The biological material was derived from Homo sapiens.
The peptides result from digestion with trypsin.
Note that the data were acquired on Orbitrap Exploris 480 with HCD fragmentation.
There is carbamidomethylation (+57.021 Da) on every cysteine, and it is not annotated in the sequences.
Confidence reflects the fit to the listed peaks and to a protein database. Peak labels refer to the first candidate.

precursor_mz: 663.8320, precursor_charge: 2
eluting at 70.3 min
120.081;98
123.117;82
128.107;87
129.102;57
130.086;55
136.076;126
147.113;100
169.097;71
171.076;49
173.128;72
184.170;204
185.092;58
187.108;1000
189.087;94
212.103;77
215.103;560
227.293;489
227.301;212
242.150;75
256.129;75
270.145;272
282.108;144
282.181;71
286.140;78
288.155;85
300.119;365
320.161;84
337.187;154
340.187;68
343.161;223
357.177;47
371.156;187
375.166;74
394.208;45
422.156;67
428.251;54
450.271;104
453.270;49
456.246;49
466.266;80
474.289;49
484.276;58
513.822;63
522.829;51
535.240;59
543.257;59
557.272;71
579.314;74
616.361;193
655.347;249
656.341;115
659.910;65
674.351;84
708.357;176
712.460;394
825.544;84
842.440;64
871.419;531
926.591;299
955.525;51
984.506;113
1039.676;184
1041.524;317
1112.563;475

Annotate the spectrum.
129.102: y1-H2O
130.086: y1-NH3
136.076: Imm-Y
147.113: y1
187.108: a2
215.103: b2
242.150: internal AGL
286.140: b3
320.161: y2-NH3
337.187: y2
343.161: b4
422.156: internal YEE
428.251: a5
450.271: y3
456.246: b5
535.240: internal LYEE
579.314: y4
708.357: y5
871.419: y6
984.506: y7
1041.524: y8
1112.563: y9

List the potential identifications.
DVAGLYEEIW(+3.99)K
Probability: 90%
Close rivals: none in contention

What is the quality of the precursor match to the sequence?
The calculated m/z comes out at 663.8324, for an error of -0.7 ppm.

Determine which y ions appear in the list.
y1, y2, y3, y4, y5, y6, y7, y8 and y9.

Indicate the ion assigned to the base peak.
m/z 187.108 is assigned as a2, that is, the first 2 residues (DV), charge 1+, minus CO.

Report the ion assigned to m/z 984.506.
At m/z 984.506 the ion is y7, which denotes the last 7 residues (LYEEIWK), charge 1+.